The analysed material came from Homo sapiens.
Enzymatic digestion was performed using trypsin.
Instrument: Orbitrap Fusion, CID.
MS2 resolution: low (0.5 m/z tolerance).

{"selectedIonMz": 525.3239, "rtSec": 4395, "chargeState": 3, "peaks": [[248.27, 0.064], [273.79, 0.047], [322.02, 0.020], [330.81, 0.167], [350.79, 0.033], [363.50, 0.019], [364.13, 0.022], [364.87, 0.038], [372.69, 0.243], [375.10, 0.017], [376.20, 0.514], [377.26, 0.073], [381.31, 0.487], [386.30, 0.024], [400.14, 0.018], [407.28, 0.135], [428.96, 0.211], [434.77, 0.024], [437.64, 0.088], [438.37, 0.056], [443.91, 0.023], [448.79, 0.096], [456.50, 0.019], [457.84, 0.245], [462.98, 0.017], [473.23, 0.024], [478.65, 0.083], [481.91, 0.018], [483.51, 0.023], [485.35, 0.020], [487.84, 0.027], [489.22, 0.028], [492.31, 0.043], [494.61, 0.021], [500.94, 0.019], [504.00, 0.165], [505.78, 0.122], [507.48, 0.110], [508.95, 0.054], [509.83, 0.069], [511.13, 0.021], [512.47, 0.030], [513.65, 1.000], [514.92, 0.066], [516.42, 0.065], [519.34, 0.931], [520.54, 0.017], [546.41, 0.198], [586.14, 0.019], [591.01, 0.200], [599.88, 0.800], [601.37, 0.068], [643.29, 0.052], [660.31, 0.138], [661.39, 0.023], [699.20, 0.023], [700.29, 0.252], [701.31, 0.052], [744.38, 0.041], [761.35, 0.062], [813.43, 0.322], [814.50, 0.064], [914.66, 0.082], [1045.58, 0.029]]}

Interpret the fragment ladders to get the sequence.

The precursor m/z of 525.3239 at charge 3+ translates to a neutral mass of 1572.950 Da.

For the y series, read from the C-terminus and start from water plus a proton (19.018):
y1 376.20: +357.18 = K(+229.16)
y? 546.41: +170.21 = possibly A + V, or G + L/I (order not shown)
y? 660.31: +113.90 = N
y? 761.35: +101.04 = T
Delta mass, final y ion to intact peptide (MH+): 812.61 = a stretch of undetermined residues

We read the b series from the N-terminus, starting from a proton (1.007):
b? 601.37: +600.36 = a stretch of undetermined residues
b? 700.29: +98.92 = V
b? 813.43: +113.14 = L/I
b? 914.66: +101.23 = T
Delta mass, final b ion to full peptide (MH+ minus water): 641.29 = a stretch of undetermined residues

Combined: [600.36]VLTN[170.21]K[+229.1629]. These steps give only the mass of each gap. L is written for L/I.

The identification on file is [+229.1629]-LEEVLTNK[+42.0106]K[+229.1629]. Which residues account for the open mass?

[+229.1629]-LEE accounts for the 600.36 gap (calc. 600.332).
K[+42.0106] accounts for the 170.21 gap (calc. 170.106).
The peptide's calculated mass is 1572.949 Da.

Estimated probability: 0.99
Peak labels:
m/z 273.79: y2++
m/z 330.81: y3++
m/z 350.79: b4++
m/z 372.69: y4-NH3++ or y4-H2O++
m/z 376.20: y1
m/z 377.26: y1 isotope
m/z 381.31: y4++
m/z 407.28: b5++
m/z 428.96: y5-H2O++
m/z 437.64: y5++
m/z 448.79: b6-H2O++
m/z 457.84: b6++
m/z 505.78: b7-H2O++
m/z 514.92: b7++
m/z 519.34: precursor-H2O+++
m/z 546.41: y2
m/z 591.01: b8-H2O++
m/z 599.88: b8++
m/z 601.37: b3
m/z 660.31: y3
m/z 661.39: y3 isotope
m/z 700.29: b4
m/z 701.31: b4 isotope
m/z 761.35: y4
m/z 813.43: b5
m/z 814.50: b5 isotope
m/z 914.66: b6